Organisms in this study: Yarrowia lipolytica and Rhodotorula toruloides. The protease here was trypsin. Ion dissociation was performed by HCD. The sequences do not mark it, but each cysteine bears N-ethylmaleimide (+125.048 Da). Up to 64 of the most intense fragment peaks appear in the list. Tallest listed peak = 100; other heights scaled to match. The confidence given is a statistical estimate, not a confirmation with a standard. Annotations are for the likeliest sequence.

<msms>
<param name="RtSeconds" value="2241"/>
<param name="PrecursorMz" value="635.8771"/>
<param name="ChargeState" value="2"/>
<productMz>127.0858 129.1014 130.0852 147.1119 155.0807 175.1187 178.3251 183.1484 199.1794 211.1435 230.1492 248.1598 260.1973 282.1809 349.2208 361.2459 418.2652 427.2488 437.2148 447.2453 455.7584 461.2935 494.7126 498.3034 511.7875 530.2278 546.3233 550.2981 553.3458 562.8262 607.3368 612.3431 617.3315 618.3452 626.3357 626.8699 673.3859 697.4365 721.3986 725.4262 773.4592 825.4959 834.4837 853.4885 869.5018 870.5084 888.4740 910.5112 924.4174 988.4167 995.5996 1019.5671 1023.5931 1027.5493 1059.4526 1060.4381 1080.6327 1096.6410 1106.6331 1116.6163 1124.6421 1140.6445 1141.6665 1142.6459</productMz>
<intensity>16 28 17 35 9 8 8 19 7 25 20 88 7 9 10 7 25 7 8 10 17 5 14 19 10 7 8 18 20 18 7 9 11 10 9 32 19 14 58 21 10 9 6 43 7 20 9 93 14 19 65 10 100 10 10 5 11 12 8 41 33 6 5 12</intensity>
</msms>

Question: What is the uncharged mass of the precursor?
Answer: 1269.740 Da, obtained as 2 × (m/z − 1.00728).

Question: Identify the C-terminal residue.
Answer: Lysine, written K.

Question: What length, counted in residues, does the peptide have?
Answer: Residue count: 11.

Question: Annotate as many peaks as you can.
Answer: 129.1014 y1-H2O, 130.0852 y1-NH3, 147.1119 y1, 199.1794 a2, 230.1492 y2-H2O, 248.1598 y2, 361.2459 y3, 418.2652 y4, 427.2488 b7²⁺, 447.2453 b8-NH3²⁺, 455.7584 b8²⁺, 498.3034 b4, 546.3233 y5, 562.8262 b10²⁺, 612.3431 b5, 626.8699 parent-H2O²⁺, 697.4365 a6, 725.4262 b6, 773.4592 y7, 825.4959 a7, 853.4885 b7, 888.4740 y8, 910.5112 b8, 995.5996 a9, 1023.5931 b9, 1027.5493 y9-NH3, 1096.6410 a10, 1106.6331 b10-H2O, 1124.6421 b10, 1140.6445 y10-NH3

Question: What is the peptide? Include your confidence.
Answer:
1. ILRDNIQGITK (prob. 99%)

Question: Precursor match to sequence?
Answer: The computed m/z is 635.8775; the error is therefore -0.7 ppm.

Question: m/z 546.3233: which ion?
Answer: It is y5 at m/z 546.3233: the last 5 residues (QGITK), charge 1+.

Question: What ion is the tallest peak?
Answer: m/z 1023.5931 is due to b9, that is, the first 9 residues (ILRDNIQGI), charge 1+.

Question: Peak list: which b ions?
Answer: b4, b5, b6, b7, b8, b9 and b10.